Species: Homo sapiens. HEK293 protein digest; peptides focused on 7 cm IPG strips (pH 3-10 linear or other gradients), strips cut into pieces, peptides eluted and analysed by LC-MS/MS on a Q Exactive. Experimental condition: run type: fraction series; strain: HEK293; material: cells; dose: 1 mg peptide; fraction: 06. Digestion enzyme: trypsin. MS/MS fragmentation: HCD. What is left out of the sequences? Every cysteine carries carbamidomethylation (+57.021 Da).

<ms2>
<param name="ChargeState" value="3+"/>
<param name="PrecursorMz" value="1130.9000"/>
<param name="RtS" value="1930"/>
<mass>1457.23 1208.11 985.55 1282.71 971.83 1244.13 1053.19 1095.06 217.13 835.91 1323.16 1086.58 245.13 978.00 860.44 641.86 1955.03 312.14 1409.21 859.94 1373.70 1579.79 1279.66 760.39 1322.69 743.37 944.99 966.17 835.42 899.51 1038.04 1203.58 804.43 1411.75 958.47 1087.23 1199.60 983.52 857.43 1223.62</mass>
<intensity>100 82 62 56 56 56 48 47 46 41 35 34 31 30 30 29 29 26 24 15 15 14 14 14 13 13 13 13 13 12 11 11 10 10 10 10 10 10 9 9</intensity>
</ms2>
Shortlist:
- MTPFPATSAAPEPHPSTSTAQPVTPKPTSQATR at M+1 (prob. 0.90)
PTMs: none | Elemental formula: C147H233N41O49S | Backbone bonds with an ion: 9 of 32 | From protein: Mediator of DNA damage checkpoint protein 1 (MDC1, Q14676) | Position in protein: 1115-1147 | Species: Homo sapiens | Observed mass: 3389.678 Da (M+1 peak)
Marked peaks: 760.39 = y7 | 985.55 = y9 | 1086.58 = y10 | 1282.71 = y12 | 641.86 = y12^2+ | 1955.03 = y19 | 978.00 = y19^2+ | 1095.06 = y21^2+ | 1208.11 = y23^2+ | 1322.69 = y26^2+ | 1457.23 = y29^2+ | 743.37 = y7-NH3 | 1038.04 = y20-NH3^2+ | 1199.60 = y23-NH3^2+ | 312.14 = b3-H2O | 217.13 = int. PF-CO | 245.13 = int. PF